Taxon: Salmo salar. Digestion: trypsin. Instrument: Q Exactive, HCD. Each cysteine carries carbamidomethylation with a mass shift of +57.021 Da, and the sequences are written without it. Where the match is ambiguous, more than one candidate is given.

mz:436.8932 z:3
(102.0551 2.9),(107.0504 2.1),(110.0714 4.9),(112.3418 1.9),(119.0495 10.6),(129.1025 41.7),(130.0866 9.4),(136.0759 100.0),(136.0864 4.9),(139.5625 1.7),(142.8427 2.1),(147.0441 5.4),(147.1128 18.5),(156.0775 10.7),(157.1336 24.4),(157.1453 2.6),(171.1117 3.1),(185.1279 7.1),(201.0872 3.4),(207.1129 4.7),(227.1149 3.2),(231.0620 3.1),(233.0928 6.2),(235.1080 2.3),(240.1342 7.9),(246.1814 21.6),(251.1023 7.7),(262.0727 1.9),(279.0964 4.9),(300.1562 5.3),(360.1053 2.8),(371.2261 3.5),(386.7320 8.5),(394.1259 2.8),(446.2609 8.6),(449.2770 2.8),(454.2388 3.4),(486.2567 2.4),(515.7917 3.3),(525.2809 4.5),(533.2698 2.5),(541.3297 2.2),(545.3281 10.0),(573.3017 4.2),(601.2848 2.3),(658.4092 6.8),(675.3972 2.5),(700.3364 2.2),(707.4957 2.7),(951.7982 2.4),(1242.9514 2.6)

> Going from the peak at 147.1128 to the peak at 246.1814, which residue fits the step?
Gap of 99.0686 observed, consistent with residue mass 99.0684 for valine (V).

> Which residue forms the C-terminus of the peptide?
That is lysine (K).

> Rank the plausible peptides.
YDDEKIVAEVK (0.99)

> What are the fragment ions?
immonium E (102.0551), y1-H2O (129.1025), y1-NH3 (130.0866), immonium Y (136.0759), y1 (147.1128), int(VA) (171.1117), int(AE) (201.0872), int(DD) (231.0620), y2 (246.1814), a2 (251.1023), b2 (279.0964), int(VAE) (300.1562), int(DDE) (360.1053), int(EKI) (371.2261), b3 (394.1259), y4 (446.2609), y8-H2O++ (449.2770), int(DEKI) (486.2567), y9++ (515.7917), y5 (545.3281), y10++ (573.3017), y6 (658.4092)